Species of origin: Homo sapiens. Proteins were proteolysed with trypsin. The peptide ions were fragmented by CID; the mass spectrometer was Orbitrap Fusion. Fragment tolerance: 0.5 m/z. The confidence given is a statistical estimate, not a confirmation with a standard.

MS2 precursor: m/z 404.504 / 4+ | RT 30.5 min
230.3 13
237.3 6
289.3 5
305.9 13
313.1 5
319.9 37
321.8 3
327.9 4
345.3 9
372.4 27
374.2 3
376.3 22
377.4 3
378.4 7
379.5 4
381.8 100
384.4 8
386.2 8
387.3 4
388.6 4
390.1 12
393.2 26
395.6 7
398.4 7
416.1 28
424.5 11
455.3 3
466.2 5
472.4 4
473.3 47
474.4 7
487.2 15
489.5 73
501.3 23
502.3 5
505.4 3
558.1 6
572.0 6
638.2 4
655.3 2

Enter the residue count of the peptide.
The peptide has 8 residues.

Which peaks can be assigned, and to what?
376.3 = y1; 473.3 = y2; 416.1 = y3(2+); 489.5 = y4(2+); 558.1 = y5(2+); 372.4 = y5(3+); 424.5 = y7(3+); 345.3 = b1; 501.3 = b3; 638.2 = b4; 319.9 = b4(2+); 393.2 = b5(2+); 572.0 = b6(2+); 381.8 = b6(3+); 455.3 = y2-18; 374.2 = a2; 384.4 = b5-18(2+) or b2-18; 377.4 = y1 13C; 474.4 = y2 13C; 502.3 = b3 13C

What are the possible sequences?
(+229.16)-DGVHFK(+229.16)PK(+229.16), probability 99%

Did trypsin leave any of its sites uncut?
None were missed.